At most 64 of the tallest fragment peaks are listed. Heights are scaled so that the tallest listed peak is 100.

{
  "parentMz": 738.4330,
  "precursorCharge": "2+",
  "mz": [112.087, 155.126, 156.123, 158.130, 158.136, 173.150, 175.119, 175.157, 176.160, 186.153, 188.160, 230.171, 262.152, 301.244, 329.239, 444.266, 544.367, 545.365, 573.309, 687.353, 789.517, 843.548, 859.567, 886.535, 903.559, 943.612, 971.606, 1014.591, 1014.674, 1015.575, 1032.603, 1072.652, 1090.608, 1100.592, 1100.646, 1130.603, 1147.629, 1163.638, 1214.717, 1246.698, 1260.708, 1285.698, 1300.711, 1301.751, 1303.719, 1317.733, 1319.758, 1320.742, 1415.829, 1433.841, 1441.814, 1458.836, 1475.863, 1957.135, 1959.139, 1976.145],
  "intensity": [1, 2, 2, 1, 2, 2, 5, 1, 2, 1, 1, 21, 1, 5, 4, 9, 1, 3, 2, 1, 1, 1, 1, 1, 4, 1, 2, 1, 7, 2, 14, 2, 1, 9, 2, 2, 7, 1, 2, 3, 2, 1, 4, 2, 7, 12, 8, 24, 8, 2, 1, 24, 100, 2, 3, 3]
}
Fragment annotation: 175.119 = y1 | 262.152 = y2 | 789.517 = y5 | 903.559 = y6 | 1032.603 = y7 | 1147.629 = y8 | 329.239 = b1 | 444.266 = b2 | 573.309 = b3 | 687.353 = b4 | 1214.717 = b7 | 1301.751 = b8 | 886.535 = y6-NH3 | 1014.591 = y7-H2O | 1015.575 = y7-NH3 | 1130.603 = y8-NH3 | 301.244 = a1 | 1475.863 = precursor | 112.087 = Imm-R-NH3 | 230.171 = tag ion
Likeliest peptide: (tmt)-VDENGK(tmt)ISR (confident)
Modified residues: a TMT 6/10/11-plex tag on the N-terminus and a TMT 6/10/11-plex tag on K6
Formula: C57[13C]8H112N16[15N]2O20
Calculated monoisotopic mass: 1474.8509 Da
Precursor error: +0.3 ppm
Share of listed intensity explained: 55%
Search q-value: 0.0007
Observed mass: 1474.851 Da
Order taken from the database: G5-I7

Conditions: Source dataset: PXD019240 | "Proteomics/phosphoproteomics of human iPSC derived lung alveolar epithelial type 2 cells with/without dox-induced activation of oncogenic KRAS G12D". Material from Homo sapiens was analysed. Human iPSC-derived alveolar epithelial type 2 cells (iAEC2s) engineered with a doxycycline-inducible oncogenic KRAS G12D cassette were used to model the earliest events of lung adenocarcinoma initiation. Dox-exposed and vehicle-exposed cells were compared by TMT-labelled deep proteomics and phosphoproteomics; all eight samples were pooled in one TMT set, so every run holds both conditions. Recorded for this sample: strain: iPSC line with NKX2-1 GFP and SFTPC tdTomato reporters; material: iPSC-derived alveolar epithelial type 2 cells; genotype: doxycycline-inducible KRAS G12D in AAVS1; extract: whole proteome; tmt mix: doxycycline vs vehicle. Protein digestion was performed with trypsin. The instrument in this experiment was Q Exactive HF-X. Fragment m/z values are singly charged equivalents where a charge could be assigned, and as recorded otherwise.